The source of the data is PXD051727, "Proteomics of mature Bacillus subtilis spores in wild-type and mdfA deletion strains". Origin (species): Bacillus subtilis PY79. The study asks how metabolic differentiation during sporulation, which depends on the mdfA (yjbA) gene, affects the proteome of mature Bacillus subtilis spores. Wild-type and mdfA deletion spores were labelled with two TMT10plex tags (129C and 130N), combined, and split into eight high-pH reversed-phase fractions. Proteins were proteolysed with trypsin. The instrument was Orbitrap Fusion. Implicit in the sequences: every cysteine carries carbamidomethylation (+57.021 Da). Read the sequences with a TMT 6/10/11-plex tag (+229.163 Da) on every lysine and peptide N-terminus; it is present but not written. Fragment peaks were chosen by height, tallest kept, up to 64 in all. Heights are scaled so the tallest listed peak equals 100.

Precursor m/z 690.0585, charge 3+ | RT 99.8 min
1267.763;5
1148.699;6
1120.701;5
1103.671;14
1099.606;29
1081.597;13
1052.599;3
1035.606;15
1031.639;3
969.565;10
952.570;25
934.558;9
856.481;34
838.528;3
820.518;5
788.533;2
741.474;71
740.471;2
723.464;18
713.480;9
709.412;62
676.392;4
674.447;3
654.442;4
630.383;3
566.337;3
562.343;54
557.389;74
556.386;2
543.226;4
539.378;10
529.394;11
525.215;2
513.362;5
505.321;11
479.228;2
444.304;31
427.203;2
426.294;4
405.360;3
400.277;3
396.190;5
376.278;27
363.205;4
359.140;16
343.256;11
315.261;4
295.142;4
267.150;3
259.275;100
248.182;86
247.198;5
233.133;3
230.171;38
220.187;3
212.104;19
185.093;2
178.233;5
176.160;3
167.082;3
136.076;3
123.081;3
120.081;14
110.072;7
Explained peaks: F immonium (120.081) | internal PS-H2O (167.082) | internal PS (185.093) | internal PN (212.104) | cleaved tag (230.171) | a1 (315.261) | b1 (343.256) | internal PNM[+15.9949] (359.140) | y1 (376.278) | internal PSPN (396.190) | b2-H2O (426.294) | b2 (444.304) | y2 (505.321) | a3 (529.394) | b3-H2O (539.378) | internal PSPNM[+15.9949] (543.226) | b3 (557.389) | y3 (562.343) | b4 (654.442) | y4 (709.412) | a5 (713.480) | b5-H2O (723.464) | b5 (741.474) | b6-H2O (820.518) | b6 (838.528) | y5 (856.481) | b7-H2O (934.558) | b7 (952.570) | y6 (969.565) | b8-CH4SO (1035.606) | y7-CH4SO (1052.599) | b8-H2O (1081.597) | b8 (1099.606) | b9-CH4SO (1148.699)
Peptide call: LTIPSPNM[+15.9949]LFFGEK
Conf.: 99%
Molecular formula: C91[13C]8H156N18[15N]2O25S
Theoretical neutral mass: 2067.1480 Da
Error: +2.7 ppm
Bonds covered: 13 of 13
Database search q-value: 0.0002
From protein: Uncharacterized protein YxjH (yxjH, P42319)
Neutral mass: 2067.154 Da
Order not shown by the fragments: none